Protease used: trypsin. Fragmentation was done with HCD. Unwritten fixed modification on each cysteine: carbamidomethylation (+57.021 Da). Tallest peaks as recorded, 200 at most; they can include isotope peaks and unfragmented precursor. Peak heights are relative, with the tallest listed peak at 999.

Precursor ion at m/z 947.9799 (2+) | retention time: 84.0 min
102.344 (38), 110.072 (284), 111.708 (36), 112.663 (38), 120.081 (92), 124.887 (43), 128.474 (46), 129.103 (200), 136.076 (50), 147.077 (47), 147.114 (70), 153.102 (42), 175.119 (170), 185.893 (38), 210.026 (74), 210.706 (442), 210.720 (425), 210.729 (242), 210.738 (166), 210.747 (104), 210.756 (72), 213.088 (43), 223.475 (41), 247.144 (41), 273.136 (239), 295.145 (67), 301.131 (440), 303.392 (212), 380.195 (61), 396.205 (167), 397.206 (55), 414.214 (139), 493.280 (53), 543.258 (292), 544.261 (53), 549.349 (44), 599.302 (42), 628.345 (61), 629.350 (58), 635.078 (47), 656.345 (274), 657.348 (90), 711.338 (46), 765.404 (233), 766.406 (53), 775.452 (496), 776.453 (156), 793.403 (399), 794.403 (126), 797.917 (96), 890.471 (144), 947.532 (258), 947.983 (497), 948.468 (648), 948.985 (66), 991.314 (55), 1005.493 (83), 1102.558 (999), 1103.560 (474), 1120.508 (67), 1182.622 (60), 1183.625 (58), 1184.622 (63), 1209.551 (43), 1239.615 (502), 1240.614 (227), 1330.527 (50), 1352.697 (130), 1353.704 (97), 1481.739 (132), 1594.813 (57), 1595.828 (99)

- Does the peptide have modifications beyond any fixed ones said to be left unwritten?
  No, none to report.

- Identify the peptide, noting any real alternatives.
  - HYIELHPDDFPVKER (firm)

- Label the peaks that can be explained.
  110.072 [imm(H)]; 120.081 [imm(F)]; 136.076 [imm(Y)]; 175.119 [y1+]; 213.088 [int. PD]; 273.136 [a2+]; 301.131 [b2+]; 380.195 [int. ELH]; 396.205 [b3-H2O+]; 397.206 [b3-H2O+ isotope]; 414.214 [b3+]; 493.280 [int. IELH]; 543.258 [b4+]; 544.261 [b4+ isotope]; 628.345 [a5+]; 656.345 [b5+]; 657.348 [b5+ isotope]; 765.404 [a6+]; 766.406 [a6+ isotope]; 775.452 [y6+]; 776.453 [y6+ isotope]; 793.403 [b6+]; 794.403 [b6+ isotope]; 797.917 [y13++]; 890.471 [y7+]; 947.983 [parent++]; 1005.493 [b8+]; 1102.558 [y9+]; 1103.560 [y9+ isotope]; 1120.508 [b9+]; 1239.615 [y10+]; 1240.614 [y10+ isotope]; 1352.697 [y11+]; 1353.704 [y11+ isotope]; 1481.739 [y12+]; 1594.813 [y13+]; 1595.828 [y13+ isotope]